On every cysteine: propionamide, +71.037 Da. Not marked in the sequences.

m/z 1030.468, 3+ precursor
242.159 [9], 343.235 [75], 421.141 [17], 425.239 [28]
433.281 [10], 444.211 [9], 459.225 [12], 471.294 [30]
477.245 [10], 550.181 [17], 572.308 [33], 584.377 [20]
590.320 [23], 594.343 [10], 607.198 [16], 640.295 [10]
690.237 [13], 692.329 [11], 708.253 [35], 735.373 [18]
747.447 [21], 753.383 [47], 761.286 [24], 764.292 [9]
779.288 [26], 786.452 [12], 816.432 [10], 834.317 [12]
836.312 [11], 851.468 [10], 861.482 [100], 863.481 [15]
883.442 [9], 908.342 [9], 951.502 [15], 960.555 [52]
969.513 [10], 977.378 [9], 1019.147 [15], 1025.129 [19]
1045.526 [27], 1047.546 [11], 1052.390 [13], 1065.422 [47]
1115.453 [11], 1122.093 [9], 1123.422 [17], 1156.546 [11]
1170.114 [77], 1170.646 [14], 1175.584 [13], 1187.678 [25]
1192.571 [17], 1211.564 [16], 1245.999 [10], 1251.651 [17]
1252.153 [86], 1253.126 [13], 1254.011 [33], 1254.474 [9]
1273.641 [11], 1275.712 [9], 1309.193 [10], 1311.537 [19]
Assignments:
mz,ion
343.24,y3
471.29,y4
584.38,y5
747.45,y6
861.48,y7
960.56,y8
1187.68,y10
594.34,y10++
421.14,b4
550.18,b5
607.20,b6
708.25,b7
779.29,b8
836.31,b9
1052.39,b11
1123.42,b12
1254.47,b13
1170.65,y10-NH3
690.24,b7-H2O
761.29,b8-H2O
Sequence: SSMDEGTAGSEAMATEEMSNLVNYIQPVK (secure, 99%)
PTMs: none
Elemental formula: C127H205N33O50S3
Intensity explained: 40%
Bond coverage: 16 of 28
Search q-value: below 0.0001
From protein: 1-phosphatidylinositol 4,5-bisphosphate phosphodiesterase beta-1 (PLCB1, Q9NQ66)

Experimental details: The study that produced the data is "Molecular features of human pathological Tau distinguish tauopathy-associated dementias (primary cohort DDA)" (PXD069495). The sample originates from Homo sapiens. Sample conditions: material: cerebral cortex; clinical group: Alzheimer disease; extract: sarkosyl-insoluble fraction. Digestion of the proteins employed trypsin. Data acquired on timsTOF Pro.